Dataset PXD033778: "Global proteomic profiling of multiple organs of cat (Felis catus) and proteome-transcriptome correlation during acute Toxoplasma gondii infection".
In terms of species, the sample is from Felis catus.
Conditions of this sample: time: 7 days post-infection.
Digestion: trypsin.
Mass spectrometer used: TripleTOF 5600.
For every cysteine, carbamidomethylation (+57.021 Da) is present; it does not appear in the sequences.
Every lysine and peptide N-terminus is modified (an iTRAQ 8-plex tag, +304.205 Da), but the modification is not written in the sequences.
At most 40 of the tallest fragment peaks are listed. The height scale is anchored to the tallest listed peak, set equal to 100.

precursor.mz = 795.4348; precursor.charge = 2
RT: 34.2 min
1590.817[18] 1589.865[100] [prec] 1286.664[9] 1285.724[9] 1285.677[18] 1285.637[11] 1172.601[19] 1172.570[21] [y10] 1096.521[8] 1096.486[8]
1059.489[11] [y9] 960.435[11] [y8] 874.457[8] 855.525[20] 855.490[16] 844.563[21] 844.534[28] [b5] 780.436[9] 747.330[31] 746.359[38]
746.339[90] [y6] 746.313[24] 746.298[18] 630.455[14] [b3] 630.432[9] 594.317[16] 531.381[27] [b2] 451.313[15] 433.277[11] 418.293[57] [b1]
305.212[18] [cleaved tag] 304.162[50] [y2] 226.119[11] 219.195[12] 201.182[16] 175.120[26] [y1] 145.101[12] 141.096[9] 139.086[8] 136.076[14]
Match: LLVVDPETDER (confidence 99%)
Bond coverage: 6 of 10
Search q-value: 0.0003
From protein: Na(+)/H(+) exchange regulatory cofactor NHE-RF (SLC9A3R1, A0ABI8AF27)
Residues: 88-98
Protein's organism: Felis catus
Neutral mass: 1588.855 Da
Order taken from the database: V4-D5, P6-D9